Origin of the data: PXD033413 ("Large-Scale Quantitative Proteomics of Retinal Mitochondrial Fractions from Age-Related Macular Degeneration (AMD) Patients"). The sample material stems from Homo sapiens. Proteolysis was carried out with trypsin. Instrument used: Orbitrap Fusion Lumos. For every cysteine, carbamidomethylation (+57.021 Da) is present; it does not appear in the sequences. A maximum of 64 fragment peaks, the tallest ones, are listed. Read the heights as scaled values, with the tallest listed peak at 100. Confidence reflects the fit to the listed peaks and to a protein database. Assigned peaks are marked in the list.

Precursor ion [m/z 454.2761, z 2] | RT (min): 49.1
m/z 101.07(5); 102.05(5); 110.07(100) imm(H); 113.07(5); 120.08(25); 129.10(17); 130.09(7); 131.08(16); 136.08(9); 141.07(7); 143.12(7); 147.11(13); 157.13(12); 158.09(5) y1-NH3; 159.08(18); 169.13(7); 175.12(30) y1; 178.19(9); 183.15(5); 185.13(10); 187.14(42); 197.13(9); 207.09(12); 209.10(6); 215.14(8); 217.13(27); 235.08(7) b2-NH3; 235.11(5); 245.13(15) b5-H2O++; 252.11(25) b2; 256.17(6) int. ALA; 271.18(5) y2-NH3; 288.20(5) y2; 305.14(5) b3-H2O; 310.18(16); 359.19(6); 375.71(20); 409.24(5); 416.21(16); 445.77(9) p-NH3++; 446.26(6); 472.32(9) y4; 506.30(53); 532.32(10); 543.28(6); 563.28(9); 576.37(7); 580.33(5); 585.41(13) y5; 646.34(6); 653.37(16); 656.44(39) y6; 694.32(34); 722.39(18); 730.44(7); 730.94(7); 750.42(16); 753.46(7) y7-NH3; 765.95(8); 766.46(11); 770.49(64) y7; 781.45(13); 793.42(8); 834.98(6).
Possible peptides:
  HNALALIR (confidence 99%)
Mods: none
Formula: C40H70N14O10
Monoisotopic mass: 906.5399 Da
Mass error: -2.5 ppm
Cleavages seen: 6 of 7
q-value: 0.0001
Stretches of unproven order: A5-L6